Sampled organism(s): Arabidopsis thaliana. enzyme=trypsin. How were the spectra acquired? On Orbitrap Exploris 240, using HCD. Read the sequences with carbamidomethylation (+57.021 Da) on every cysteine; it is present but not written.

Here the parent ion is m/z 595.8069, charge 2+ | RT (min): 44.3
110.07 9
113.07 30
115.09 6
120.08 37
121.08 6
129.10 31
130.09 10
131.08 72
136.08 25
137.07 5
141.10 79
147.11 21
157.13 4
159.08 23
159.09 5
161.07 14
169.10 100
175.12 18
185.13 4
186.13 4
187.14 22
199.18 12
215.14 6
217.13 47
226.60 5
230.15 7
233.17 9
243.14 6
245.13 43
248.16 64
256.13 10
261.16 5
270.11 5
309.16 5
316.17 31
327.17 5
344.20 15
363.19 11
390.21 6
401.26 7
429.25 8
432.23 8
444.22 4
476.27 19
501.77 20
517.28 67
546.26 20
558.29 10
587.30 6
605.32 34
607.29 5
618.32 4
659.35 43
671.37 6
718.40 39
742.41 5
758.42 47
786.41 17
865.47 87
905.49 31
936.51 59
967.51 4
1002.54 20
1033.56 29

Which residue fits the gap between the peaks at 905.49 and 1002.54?
The spacing comes out at 97.05. That corresponds to proline (P), residue mass 97.05.

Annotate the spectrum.
175.12 [y1 +R]; 432.23 [y4 +AGE]; 546.26 [y5 +N]; 659.35 [y6 +L]; 758.42 [y7 +V]; 905.49 [y8 +F]; 1002.54 [y9 +P]; 501.77 [y9++]; 558.29 [y10-H2O++]; 161.07 [a2]; 120.08 [F immonium]

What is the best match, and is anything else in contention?
* GMPFVLNAGER | 99%
Looks chimeric with: SAPAFIELDTK/2 at m/z 596.31, with 147.11 [y1]; 159.08 [b2]; 248.16 [y2]; 256.13 [b3]; 327.17 [b4]; 363.19 [y3]; 476.27 [y4]; 605.32 [y5]; 718.40 [y6]; 865.47 [y7]; 936.51 [y8]; 1033.56 [y9]